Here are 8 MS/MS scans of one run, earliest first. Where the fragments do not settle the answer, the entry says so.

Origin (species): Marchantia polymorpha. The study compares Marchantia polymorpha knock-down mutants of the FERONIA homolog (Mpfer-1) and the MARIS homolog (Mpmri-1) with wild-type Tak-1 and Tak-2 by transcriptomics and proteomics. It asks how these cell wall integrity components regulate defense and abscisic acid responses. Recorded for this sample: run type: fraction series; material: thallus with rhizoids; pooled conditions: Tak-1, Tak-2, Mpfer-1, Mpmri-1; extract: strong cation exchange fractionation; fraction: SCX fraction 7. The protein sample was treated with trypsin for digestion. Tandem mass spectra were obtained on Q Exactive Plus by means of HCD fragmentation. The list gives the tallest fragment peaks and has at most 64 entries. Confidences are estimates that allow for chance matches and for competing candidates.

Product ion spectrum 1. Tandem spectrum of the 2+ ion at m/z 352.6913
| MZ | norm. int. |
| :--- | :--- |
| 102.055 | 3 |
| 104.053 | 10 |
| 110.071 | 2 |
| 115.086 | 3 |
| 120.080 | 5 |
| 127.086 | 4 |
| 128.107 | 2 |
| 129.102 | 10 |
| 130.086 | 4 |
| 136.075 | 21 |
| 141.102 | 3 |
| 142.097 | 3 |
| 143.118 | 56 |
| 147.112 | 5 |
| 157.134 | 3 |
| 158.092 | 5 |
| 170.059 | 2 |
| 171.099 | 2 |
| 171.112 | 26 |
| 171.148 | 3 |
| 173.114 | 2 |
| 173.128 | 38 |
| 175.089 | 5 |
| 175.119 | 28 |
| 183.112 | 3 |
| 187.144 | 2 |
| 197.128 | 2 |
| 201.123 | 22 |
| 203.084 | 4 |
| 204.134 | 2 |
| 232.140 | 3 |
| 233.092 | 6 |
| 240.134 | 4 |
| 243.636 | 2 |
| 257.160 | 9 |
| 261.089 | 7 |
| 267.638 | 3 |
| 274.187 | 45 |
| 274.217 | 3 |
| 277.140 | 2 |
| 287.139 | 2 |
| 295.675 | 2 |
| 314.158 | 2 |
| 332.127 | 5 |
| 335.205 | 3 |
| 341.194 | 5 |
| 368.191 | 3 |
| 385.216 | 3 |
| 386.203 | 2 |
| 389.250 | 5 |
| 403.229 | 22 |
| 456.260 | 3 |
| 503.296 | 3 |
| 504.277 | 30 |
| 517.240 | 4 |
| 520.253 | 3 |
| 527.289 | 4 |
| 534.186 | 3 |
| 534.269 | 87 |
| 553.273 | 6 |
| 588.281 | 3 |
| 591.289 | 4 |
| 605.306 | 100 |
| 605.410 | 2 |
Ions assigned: no assignments
Candidate: no confident match
Measured neutral mass: 703.368 Da

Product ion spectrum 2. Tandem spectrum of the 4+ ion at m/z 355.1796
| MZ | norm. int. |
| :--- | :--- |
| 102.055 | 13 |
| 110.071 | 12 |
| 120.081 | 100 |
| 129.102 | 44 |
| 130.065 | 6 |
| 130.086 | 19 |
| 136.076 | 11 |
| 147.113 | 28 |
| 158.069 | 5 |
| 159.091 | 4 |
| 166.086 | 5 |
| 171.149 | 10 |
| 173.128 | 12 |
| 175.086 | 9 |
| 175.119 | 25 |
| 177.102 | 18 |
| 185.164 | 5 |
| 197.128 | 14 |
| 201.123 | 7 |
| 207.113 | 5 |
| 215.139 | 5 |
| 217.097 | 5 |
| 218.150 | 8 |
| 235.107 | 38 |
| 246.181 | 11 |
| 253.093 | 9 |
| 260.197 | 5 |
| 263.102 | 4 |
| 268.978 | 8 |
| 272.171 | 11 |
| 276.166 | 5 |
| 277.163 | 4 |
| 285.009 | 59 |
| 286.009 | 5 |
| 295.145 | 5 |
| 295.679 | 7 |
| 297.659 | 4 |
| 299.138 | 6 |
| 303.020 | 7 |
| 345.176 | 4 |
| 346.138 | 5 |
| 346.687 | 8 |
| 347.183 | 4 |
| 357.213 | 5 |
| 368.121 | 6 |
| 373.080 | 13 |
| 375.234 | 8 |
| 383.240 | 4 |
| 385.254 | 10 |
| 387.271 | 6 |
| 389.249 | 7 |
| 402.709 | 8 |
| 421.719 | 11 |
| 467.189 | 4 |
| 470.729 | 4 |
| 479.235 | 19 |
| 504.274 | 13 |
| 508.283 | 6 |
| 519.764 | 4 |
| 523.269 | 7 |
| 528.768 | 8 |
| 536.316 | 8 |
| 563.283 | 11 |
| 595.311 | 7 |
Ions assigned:
* 147.113 = y1 +K
* 246.181 = y2 +V
* 295.679 = y5++ +SKE
* 421.719 = y7++ +HD
* 479.235 = y8++ +D
* 528.768 = y9++ +V
* 263.102 = b2 +DF
* 129.102 = y1-H2O
* 130.086 = y1-NH3
* 357.213 = y3-H2O
* 519.764 = y9-H2O++
* 235.107 = a2
* 345.176 = int SKE
* 368.121 = int DHD
* 467.189 = int VDHD
* 102.055 = immonium E
* 110.071 = immonium H
* 120.081 = immonium F
Candidate: DFVVDHDSKEVK
Conf.: almost certain
Alternatives: none
Measured neutral mass: 1416.689 Da
Residues whose order the peaks leave open: D1-F2, H6-D7, S8-E10

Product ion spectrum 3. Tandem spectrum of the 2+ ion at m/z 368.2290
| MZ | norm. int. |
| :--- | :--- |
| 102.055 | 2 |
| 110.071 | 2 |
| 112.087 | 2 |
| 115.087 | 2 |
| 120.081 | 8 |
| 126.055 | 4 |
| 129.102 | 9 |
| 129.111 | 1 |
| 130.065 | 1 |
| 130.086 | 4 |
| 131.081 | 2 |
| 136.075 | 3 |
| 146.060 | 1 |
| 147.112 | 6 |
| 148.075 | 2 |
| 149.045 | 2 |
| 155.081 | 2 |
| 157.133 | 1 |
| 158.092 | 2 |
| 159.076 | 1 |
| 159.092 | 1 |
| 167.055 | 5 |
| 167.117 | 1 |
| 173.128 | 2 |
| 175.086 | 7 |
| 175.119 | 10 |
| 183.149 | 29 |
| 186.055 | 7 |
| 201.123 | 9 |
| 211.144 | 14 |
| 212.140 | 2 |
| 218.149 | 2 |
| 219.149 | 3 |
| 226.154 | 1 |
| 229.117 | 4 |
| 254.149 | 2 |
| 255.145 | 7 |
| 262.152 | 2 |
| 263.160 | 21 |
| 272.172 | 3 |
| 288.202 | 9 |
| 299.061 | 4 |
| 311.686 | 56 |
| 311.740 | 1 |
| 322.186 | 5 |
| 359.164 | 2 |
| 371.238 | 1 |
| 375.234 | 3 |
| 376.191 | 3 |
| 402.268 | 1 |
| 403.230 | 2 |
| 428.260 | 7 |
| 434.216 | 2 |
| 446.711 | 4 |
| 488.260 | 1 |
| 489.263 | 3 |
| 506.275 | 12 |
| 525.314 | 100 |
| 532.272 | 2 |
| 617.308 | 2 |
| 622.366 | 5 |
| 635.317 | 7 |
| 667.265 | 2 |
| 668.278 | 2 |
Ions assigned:
* 175.119 = y1 +R
* 272.172 = y2 +P
* 371.238 = y3 +V
* 428.260 = y4 +G
* 525.314 = y5 +P
* 263.160 = y5++
* 622.366 = y6 +P
* 311.686 = y6++
* 211.144 = b2 +LP
* 158.092 = y1-NH3
* 255.145 = y2-NH3
* 183.149 = a2
* 155.081 = int PG
* 254.149 = int PGV
* 112.087 = immonium R-NH3
* 129.111 = immonium R
Candidate: LPPGVPR
Conf.: highly likely
Alternatives: none
Measured neutral mass: 734.443 Da
Residues whose order the peaks leave open: none

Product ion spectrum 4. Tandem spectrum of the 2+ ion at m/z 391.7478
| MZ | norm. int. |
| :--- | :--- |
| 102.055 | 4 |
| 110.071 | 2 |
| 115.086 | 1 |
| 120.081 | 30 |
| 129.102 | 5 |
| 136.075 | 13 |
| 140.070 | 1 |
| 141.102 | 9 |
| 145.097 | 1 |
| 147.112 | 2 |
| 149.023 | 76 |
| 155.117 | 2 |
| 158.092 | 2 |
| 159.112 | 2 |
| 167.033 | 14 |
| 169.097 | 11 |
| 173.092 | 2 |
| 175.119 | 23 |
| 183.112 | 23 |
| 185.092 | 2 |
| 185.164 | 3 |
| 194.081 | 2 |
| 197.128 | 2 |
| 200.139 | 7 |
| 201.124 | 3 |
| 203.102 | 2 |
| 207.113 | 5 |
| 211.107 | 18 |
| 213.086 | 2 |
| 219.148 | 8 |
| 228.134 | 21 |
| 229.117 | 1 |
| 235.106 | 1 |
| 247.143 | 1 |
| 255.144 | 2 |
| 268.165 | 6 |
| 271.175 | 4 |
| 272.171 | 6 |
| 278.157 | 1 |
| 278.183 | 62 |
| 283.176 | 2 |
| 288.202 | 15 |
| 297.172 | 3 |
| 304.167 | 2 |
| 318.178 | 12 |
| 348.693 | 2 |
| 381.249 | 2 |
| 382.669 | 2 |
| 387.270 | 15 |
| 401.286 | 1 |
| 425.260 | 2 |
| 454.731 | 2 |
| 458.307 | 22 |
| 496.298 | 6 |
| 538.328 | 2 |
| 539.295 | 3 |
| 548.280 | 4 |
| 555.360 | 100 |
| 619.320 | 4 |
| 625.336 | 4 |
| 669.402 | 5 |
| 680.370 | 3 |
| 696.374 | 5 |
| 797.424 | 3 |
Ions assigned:
* 175.119 = y1 +R
* 288.202 = y2 +I
* 387.270 = y3 +V
* 458.307 = y4 +A
* 555.360 = y5 +P
* 278.183 = y5++
* 669.402 = y6 +N
* 228.134 = b2 +LN
* 158.092 = y1-NH3
* 271.175 = y2-NH3
* 538.328 = y5-NH3
* 211.107 = b2-NH3
* 200.139 = a2
* 141.102 = int PA-CO
* 169.097 = int PA
* 268.165 = int PAV
* 381.249 = int PAVI
Candidate: LNPAVIR
Conf.: highly likely
Alternatives: none
Measured neutral mass: 781.481 Da
Residues whose order the peaks leave open: none

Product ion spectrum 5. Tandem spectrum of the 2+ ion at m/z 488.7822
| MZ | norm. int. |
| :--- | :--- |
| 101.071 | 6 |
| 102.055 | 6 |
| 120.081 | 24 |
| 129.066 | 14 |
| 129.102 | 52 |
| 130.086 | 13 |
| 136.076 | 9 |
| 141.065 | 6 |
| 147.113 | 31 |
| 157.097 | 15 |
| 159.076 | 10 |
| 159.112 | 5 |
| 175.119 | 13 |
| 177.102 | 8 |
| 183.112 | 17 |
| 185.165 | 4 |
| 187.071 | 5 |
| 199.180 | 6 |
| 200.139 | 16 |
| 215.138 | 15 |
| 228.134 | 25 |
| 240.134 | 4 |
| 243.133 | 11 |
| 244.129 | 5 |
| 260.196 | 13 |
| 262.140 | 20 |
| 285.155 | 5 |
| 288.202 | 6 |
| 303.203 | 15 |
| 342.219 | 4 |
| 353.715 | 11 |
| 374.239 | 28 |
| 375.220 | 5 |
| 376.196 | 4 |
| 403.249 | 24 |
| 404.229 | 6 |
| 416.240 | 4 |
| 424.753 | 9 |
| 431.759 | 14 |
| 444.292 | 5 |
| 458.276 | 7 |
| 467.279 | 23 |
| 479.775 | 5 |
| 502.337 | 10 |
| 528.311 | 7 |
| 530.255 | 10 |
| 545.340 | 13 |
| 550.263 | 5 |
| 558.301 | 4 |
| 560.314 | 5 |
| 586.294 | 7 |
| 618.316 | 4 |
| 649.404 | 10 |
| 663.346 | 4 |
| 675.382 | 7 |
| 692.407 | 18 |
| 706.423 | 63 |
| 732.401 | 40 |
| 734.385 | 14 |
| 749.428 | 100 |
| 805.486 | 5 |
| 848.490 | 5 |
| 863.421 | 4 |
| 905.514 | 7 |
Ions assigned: no assignments
Candidate: unknown
Measured neutral mass: 975.550 Da

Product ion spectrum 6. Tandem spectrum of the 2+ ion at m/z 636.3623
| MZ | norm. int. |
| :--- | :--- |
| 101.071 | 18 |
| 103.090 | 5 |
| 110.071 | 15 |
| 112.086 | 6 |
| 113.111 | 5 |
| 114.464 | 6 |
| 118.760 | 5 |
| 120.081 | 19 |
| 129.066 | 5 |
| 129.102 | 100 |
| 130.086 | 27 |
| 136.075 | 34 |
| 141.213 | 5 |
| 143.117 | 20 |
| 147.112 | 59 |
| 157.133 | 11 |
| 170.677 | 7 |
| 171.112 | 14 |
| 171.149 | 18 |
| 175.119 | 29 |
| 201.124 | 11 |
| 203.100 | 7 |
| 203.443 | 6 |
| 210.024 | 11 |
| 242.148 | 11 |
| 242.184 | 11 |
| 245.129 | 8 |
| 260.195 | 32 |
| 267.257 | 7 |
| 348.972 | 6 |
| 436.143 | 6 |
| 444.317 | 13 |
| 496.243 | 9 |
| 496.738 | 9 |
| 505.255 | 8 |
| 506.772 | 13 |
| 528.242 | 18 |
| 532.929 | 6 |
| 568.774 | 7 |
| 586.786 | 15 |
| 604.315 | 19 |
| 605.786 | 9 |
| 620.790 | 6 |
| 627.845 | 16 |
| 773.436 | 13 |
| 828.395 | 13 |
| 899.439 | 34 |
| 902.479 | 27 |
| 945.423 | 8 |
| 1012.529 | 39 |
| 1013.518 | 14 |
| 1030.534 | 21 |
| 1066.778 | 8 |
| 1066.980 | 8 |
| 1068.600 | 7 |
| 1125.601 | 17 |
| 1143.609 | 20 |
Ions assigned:
* 147.112 = y1 +K
* 260.195 = y2 +L
* 773.436 = y7
* 1030.534 = y9 +EQ
* 1143.609 = y10 +L
* 242.184 = b2 +KL
* 1012.529 = b9
* 506.772 = b9++
* 1125.601 = b10 +L
* 129.102 = y1-H2O
* 130.086 = y1-NH3
* 1013.518 = y9-NH3
* 627.845 = precursor-NH3++
* 101.071 = immonium Q
Candidate: KLEQLVDGELK
Conf.: about even
Alternatives: none
Measured neutral mass: 1270.710 Da

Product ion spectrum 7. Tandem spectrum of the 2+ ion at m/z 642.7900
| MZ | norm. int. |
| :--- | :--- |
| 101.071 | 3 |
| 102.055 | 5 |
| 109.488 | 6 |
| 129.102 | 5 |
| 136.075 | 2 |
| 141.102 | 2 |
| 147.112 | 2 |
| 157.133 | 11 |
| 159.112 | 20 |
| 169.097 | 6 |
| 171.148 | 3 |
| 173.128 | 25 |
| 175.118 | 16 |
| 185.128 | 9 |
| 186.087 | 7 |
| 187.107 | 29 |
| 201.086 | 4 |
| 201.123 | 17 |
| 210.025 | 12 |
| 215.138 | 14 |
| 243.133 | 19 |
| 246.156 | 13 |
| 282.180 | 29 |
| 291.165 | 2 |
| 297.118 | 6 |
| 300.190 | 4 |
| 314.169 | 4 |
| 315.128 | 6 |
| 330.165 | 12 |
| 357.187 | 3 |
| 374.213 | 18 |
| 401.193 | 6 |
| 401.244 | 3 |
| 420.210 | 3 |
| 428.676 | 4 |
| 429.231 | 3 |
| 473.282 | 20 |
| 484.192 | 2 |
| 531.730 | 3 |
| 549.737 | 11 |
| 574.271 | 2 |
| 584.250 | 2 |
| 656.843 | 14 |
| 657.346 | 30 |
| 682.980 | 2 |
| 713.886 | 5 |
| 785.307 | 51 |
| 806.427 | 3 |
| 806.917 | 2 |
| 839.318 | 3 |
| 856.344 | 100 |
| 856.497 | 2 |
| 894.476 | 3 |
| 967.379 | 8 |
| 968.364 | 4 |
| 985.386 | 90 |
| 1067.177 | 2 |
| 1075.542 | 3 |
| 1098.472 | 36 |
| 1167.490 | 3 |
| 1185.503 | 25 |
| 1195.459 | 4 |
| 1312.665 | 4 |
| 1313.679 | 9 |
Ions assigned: no assignments
Candidate: no peptide assigned
Measured neutral mass: 1283.565 Da

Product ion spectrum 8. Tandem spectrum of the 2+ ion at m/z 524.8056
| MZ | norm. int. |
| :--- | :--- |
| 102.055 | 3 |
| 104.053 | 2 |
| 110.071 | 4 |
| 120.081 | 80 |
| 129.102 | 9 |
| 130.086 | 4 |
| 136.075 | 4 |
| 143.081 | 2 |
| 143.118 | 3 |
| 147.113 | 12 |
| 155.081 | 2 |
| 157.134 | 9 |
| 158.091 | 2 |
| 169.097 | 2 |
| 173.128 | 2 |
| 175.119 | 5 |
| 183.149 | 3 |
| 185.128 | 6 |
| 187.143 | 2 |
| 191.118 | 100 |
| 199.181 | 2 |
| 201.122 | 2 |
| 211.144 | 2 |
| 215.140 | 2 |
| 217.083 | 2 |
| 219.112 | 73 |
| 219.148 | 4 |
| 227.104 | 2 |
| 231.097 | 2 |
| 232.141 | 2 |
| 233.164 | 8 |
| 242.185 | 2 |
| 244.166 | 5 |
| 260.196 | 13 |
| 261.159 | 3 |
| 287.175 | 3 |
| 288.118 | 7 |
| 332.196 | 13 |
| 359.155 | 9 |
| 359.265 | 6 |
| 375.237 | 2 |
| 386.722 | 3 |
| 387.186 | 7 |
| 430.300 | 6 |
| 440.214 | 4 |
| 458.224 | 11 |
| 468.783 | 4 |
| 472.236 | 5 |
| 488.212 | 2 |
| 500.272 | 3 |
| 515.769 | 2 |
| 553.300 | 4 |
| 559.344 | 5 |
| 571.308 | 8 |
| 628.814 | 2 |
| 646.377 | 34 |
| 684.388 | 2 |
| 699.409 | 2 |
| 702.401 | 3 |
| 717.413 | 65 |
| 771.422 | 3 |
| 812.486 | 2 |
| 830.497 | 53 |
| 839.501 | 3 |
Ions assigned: no assignments
Candidate: not identified
Measured neutral mass: 1047.597 Da